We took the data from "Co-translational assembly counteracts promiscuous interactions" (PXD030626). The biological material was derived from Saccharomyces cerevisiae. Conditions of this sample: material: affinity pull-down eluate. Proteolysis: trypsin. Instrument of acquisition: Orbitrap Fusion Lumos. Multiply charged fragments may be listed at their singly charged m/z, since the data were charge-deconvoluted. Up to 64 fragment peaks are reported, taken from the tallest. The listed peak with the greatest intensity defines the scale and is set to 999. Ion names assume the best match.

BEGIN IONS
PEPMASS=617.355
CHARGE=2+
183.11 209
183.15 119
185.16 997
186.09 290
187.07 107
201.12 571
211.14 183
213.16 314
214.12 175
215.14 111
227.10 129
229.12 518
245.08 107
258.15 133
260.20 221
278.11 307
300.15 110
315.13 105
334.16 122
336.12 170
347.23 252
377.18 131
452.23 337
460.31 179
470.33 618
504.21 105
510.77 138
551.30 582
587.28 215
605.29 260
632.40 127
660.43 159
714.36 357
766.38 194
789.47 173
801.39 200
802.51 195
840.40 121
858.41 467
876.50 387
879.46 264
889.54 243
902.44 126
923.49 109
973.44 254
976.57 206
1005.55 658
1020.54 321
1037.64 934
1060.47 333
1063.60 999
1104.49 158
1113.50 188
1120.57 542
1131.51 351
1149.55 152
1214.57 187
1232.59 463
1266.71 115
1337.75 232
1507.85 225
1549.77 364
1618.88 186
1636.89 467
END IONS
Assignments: 632.40 = y6, 802.51 = y8 +GL, 889.54 = y9 +S, 976.57 = y10 +S, 1063.60 = y11 +S, 258.15 = b3 +AVS, 201.12 = y2-NH3
Match: AVSSSGLLSTIAK, probability 0.90
PTMs: none | Formula: C53H96N14O19 | Matched intensity: 14% | Bonds covered: 5 of 12 | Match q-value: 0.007 | Source protein: Low-affinity phosphate transporter PHO90 (PHO90, P39535) | Protein positions: 736-748 | Species: Saccharomyces cerevisiae | Observed mass: 1232.695 Da | Residues the ladder does not order: A1-V2, G6-L7, L8-K13